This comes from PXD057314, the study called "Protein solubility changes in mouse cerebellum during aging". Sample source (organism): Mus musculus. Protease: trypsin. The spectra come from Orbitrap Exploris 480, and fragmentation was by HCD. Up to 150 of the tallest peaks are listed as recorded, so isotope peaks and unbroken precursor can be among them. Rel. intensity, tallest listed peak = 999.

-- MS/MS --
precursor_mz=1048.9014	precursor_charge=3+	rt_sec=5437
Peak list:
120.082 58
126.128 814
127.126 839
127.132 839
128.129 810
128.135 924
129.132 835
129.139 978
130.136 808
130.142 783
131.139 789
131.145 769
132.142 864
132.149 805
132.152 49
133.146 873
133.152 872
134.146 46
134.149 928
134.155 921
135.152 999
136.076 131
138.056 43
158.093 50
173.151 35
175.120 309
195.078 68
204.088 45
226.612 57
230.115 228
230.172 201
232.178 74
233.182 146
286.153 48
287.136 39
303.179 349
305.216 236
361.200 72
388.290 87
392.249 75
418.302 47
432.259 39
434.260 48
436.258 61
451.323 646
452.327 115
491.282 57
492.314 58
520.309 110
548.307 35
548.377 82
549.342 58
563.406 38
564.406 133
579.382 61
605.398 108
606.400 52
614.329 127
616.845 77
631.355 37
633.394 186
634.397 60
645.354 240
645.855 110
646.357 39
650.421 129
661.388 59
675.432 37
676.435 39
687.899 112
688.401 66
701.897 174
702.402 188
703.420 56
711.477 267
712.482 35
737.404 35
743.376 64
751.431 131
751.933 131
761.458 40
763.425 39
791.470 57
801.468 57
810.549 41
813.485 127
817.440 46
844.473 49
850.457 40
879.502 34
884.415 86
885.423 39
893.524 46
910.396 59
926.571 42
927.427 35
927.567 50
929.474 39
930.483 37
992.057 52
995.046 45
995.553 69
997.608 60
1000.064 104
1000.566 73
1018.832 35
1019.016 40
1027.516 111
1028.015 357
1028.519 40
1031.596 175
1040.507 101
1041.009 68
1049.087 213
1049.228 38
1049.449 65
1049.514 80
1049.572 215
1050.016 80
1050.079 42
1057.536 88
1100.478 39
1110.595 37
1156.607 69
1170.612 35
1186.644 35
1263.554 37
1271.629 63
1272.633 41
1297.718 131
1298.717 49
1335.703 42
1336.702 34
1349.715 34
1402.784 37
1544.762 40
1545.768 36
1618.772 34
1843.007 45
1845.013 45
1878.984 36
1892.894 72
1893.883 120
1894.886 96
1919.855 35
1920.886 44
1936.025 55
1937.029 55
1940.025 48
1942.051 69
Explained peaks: y1 +R 175.12, y2 +Q 303.18, y5 +PVD 614.33, y6 +E 743.38, y8 +SV 929.47, y9 +Q 1057.54, y10 +V 1156.61, y11 +D 1271.63, y14 +SSV 1544.76, b5 893.52, b8++ +PQN 616.85, b9++ +G 645.35, b10 +L 1402.78, b10++ 701.90, b11++ +V 751.43, b16++ 995.05, y1-NH3 158.09, y2-NH3 286.15, y9-NH3 1040.51, a1 392.25, imm. F 120.08, cleaved tag 305.22, tag reporter 126.13, tag reporter 127.13, tag reporter 127.13, tag reporter 128.13, tag reporter 128.14, tag reporter 129.13, tag reporter 129.14, tag reporter 130.14, tag reporter 130.14, tag reporter 131.14, tag reporter 131.15, tag reporter 132.14, tag reporter 132.15, tag reporter 132.15, tag reporter 133.15, tag reporter 133.15, tag reporter 134.15, tag reporter 134.15, tag reporter 134.16, tag reporter 135.15, b9++ iso1 645.86, b9++ iso2 646.36, b10++ iso1 702.40, b11++ iso1 751.93, y8 iso1 930.48, b16++ iso1 995.55, y11 iso1 1272.63, y14 iso1 1545.77
Candidate: [TMTpro]-DRAVFPQNGLVVSSVDVQSVEPVDQR (99%)
Formula: C130[13C]7H223N37[15N]2O45 | Mass error: +9.1 ppm | Share of listed intensity explained: 70% | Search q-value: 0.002 | From protein: Major vault protein (Mvp, Q9EQK5) | Taxon: Mus musculus | Order not shown by the fragments: D1-F5, P6-N8, S13-V15, S19-V20, P22-D24